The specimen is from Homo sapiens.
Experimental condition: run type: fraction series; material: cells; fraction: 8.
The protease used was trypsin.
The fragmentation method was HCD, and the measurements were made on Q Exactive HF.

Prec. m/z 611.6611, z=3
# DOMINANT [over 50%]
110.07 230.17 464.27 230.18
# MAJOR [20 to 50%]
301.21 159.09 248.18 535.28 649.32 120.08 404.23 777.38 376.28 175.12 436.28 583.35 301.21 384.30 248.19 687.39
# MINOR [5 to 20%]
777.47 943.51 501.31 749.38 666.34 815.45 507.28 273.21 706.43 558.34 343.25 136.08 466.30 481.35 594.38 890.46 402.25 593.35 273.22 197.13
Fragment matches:
ion	m/z
y1	175.12
y3	402.25
y4	501.31
y5	687.39
y6	815.45
y7	943.51
b2	404.23
b3	535.28
b4	649.32
b5	777.38
b6	890.46
a3	507.28
a5	749.38
immonium W	159.09
whole tag	230.17
Proposed peptide: (tmt)-SSMNQLQQWVNLR [almost certain]
Mods: a TMT 6/10/11-plex tag on the N-terminus | Chemical formula: C76[13C]4H130N23[15N]O23S | Theoretical neutral mass: 1831.9566 Da | Mass error: +2.7 ppm | Matched intensity: 40% | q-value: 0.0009 | Neutral mass: 1831.961 Da | Stretches of unproven order: S1-S2, N11-L12